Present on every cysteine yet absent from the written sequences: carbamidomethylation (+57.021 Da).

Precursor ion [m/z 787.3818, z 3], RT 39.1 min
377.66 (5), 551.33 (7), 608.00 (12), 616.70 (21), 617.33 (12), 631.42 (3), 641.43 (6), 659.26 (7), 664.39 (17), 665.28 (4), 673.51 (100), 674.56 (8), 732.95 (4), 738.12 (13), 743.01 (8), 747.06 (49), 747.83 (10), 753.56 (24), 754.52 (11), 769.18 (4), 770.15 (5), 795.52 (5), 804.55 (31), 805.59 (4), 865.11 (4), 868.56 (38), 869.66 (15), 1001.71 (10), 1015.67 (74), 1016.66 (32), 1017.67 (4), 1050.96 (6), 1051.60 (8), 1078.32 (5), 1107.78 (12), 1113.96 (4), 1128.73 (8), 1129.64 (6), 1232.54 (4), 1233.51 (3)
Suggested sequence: GM[Oxidation]EHGMEPTDMLFDPLALVIK
Match confidence: moderate
Competing matches: GMEHGM[Oxidation]EPTDMLFDPLALVIK, very low
The peaks do not settle the modification site.
From protein: Carbon monoxide dehydrogenase (acsE, A0A0U3EME7)
Position in protein: 151-171
Neutral mass: 2359.124 Da
Annotated peaks for the leading candidate: 753.56 -> y7; 868.56 -> y8; 1015.67 -> y9; 1128.73 -> y10; 659.26 -> b6; 551.33 -> b10(2+); 1232.54 -> b11; 616.70 -> b11(2+); 673.51 -> b12(2+); 747.06 -> b13(2+); 804.55 -> b14(2+); 1001.71 -> b18(2+); 1050.96 -> b19(2+); 1107.78 -> b20(2+); 608.00 -> b11-18(2+); 664.39 -> b12-18(2+); 795.52 -> b14-18(2+); 738.12 -> b13-18(2+) or y13(2+); 754.52 -> y7+i; 869.66 -> y8+i; 1016.66 -> y9+i; 1129.64 -> y10+i; 1233.51 -> b11+i

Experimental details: The sample was prepared from Eubacterium limosum. Conditions of this sample: strain: ATCC 8486; genome: CP019962.1; material: cells; treatment: gamma-butyrobetaine as growth substrate; dose: 50 mM; medium: defined anaerobic low salt medium. The peptides come from proteins digested with trypsin. Tandem mass spectra were obtained on Orbitrap Fusion. Fragments were measured at unit resolution, so match them within 0.5 m/z.